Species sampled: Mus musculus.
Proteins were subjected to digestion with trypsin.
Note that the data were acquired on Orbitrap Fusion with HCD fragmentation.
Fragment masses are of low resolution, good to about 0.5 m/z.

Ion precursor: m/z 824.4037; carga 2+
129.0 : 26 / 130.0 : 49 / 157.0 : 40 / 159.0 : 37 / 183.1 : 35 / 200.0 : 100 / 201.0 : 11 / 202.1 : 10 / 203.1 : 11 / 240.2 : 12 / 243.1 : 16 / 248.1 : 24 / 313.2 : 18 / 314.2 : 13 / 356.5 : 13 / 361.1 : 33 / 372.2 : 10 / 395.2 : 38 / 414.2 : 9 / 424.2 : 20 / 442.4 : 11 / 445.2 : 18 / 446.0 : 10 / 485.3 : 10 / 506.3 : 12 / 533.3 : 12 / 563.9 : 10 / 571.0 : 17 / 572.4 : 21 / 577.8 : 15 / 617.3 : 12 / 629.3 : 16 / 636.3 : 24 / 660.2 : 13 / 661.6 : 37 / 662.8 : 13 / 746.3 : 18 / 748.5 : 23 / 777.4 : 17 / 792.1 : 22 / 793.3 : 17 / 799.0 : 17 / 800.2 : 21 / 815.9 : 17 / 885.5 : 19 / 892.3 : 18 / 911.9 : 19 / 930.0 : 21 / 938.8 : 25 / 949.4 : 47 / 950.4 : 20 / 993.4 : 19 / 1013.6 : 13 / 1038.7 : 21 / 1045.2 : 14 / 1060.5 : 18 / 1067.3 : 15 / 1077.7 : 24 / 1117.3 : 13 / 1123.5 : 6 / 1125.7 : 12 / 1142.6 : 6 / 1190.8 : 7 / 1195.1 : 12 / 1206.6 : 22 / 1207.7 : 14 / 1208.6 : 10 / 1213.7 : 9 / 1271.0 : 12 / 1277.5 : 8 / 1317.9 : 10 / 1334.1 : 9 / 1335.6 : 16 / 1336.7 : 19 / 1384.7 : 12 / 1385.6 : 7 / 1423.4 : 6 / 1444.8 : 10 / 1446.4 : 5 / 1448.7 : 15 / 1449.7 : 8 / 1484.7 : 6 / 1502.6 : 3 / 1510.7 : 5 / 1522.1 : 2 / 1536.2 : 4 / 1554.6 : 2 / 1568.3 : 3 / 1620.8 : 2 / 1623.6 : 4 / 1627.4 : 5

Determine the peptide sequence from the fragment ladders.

Charge 2+ and m/z 824.4037 put the neutral mass of the precursor at 1646.793 Da.

y series from the C-terminal end, starting value H2O + H+ (19.018):
y2 248.1: +229.1 = perhaps D + N, or K/Q + T (order unknown)
y3 395.2: +147.1 = tentatively F, or M(+15.99)
y5 636.3: +241.1 = perhaps K/Q + L/I (order unknown)
y7 892.3: +256.0 = tentatively K/Q + K/Q
y8 949.4: +57.1 = G
y9 1077.7: +128.3 = K/Q
y10 1206.6: +128.9 = E
y11 1335.6: +129.0 = E
y12 1448.7: +113.1 = L/I
Subtracting the last y ion from MH+: 199.1 = perhaps A + K/Q (order unknown)

We read the b series from the N-terminus, starting from a proton (1.007):
b2 200.0: +199.0 = perhaps A + K/Q (order unknown)
b3 313.2: +113.2 = L/I
b4 442.4: +129.2 = E
b5 571.0: +128.6 = E
b? 1125.7: +554.7 = an unresolved gap

Across the two ladders, b 1125.7 to the complement of y 636.3: 113.2 = L/I
Across the two ladders, b 1125.7 to the complement of y 395.2: 127.9 = K/Q

Together the steps give <gap 199.0>LEE(K/Q)G<gap 256.0>L(K/Q)<gap 147.1><gap 229.1>, with each open stretch written as its mass. Any L could be I.

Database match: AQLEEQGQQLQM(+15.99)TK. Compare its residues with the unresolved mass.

- AQ: calculated 199.096, observed 199.0
- QQ: calculated 256.117, observed 256.0
- M(+15.99): calculated 147.035, observed 147.1
- TK: calculated 229.143, observed 229.1
Whole peptide: calculated 1646.793 Da, measured 1646.793.

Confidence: 0.99
What each peak is: 129.0 y1-H2O, 130.0 y1-NH3, 183.1 b2-NH3, 200.0 b2, 248.1 y2, 313.2 b3, 395.2 y3, 414.2 a4, 424.2 b4-H2O, 442.4 b4, 571.0 b5, 636.3 y5, 746.3 y6-H2O, 892.3 y7, 949.4 y8, 950.4 y8 iso1, 1060.5 y9-NH3, 1077.7 y9, 1125.7 b10, 1206.6 y10, 1207.7 y10 iso1, 1335.6 y11, 1448.7 y12, 1449.7 y12 iso1, 1484.7 b13-NH3